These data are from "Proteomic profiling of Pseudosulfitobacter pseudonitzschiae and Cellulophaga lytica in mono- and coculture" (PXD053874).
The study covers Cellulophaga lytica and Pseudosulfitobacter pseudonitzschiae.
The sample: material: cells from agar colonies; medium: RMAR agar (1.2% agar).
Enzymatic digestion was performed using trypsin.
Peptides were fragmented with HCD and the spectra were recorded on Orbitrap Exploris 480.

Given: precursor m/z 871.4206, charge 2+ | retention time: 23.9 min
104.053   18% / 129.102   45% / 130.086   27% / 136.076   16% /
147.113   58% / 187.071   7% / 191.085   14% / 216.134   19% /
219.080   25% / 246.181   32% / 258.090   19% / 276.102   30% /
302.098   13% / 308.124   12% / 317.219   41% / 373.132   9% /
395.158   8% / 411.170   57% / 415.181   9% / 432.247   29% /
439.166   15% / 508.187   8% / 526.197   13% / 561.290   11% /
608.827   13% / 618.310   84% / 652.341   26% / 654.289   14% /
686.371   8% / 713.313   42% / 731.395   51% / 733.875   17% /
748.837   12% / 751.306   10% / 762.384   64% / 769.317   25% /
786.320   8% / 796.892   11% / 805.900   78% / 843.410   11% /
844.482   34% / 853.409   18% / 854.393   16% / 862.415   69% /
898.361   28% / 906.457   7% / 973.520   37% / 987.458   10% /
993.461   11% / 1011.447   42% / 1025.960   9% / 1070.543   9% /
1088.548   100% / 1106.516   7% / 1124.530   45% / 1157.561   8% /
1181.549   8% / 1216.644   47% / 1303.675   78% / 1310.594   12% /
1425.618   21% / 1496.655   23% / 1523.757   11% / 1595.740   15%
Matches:
* MSGYSKDELLGEDAVK 0.99
Modified residues: none; Molecular formula: C74H120N18O28S; Intensity explained: 93%; Bond coverage: 15 of 15; Protein match: histidine kinase (Celly_1239, F0RGN8); Organism: Cellulophaga lytica; Stretches of unproven order: none
Assigned peaks: 1088.548 = y10, 618.310 = y6, 805.900 = y15++, 1303.675 = y12, 862.415 = precursor-H2O++, 762.384 = y14++, 147.113 = y1, 411.170 = a4, 731.395 = y7, 1216.644 = y11, 129.102 = y1-H2O, 1124.530 = b10, 713.313 = b13++, 1011.447 = b9, 317.219 = y3, 973.520 = y9, 844.482 = y8, 246.181 = y2, 276.102 = b3, 432.247 = y4, 898.361 = b8, 130.086 = y1-NH3, 652.341 = y12++, 219.080 = b2, 769.317 = b7, 1496.655 = b14, 1425.618 = b13, 216.134 = internal SK, 258.090 = b3-H2O, 104.053 = immonium M, 733.875 = y13++, 136.076 = immonium Y, 439.166 = b4, 1595.740 = b15, 191.085 = a2, 654.289 = b6, 608.827 = y11++, 526.197 = b5, 302.098 = internal GED, 308.124 = internal SGY, 1310.594 = b12, 748.837 = b14++, 561.290 = y5, 796.892 = y15-H2O++, 1523.757 = y14, 751.306 = b7-H2O, 1070.543 = y10-H2O, 415.181 = internal LGED, 508.187 = b5-H2O, 395.158 = internal SGYS, 1181.549 = b11, 1106.516 = b10-H2O, 187.071 = internal GE